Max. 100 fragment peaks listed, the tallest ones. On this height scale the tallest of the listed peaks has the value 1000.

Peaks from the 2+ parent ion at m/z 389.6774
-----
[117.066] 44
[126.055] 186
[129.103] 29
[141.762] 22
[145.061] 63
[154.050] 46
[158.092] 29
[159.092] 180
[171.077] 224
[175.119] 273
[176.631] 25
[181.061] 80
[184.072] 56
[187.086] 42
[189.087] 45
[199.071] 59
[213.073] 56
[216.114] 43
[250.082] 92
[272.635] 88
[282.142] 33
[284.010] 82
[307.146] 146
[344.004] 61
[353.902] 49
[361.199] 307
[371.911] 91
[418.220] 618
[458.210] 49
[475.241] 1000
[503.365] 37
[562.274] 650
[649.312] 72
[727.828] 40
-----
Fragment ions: y1 +R = 175.119; y2 +W = 361.199; y3 +G = 418.220; y4 +G = 475.241; y5 +S = 562.274; y6 +S = 649.312; y1-NH3 = 158.092; y5-H2O²⁺ = 272.635; b2-H2O = 199.071; a2 = 189.087; int SG-CO = 117.066; int SG = 145.061; immonium W = 159.092
Leading candidate: ESSGGWR
ID confidence: 99%
Molecular formula: C32H47N11O12; Theoretical neutral mass: 777.3406 Da; Backbone bonds with an ion: 6 of 6; Precursor neutral mass: 777.340 Da; Stretches of unproven order: none

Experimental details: Taxonomy: Homo sapiens. For these spectra the fragmentation method was HCD.